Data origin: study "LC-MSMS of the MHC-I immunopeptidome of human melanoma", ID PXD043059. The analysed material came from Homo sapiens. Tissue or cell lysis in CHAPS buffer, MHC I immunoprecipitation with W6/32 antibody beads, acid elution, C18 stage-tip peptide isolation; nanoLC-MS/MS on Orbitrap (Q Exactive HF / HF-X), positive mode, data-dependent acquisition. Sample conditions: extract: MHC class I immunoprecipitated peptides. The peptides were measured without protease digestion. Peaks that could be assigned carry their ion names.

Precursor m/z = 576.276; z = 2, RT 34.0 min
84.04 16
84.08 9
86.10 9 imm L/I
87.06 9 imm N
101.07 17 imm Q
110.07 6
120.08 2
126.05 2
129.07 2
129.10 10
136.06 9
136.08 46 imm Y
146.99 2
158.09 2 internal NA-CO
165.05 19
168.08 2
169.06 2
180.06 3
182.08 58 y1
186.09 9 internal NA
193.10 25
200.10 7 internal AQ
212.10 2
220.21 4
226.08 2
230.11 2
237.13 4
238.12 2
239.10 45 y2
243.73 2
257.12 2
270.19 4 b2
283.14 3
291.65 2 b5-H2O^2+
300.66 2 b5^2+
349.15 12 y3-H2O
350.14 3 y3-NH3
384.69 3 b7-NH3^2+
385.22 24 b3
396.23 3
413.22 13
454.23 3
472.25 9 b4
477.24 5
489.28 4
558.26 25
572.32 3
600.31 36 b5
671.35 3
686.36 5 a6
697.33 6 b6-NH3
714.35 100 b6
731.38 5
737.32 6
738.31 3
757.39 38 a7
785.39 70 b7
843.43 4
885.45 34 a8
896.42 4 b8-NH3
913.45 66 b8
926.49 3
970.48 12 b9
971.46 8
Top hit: RLDSQNAQGY (confidence 99%)
Chemical formula: C47H74N16O18 | Calculated mass: 1150.5367 Da | Matched intensity: 74% | Cleavages seen: 8 of 9 | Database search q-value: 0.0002 | Source protein: Twinfilin-1 (TWF1, Q12792) | Species: Homo sapiens | Neutral mass: 1150.537 Da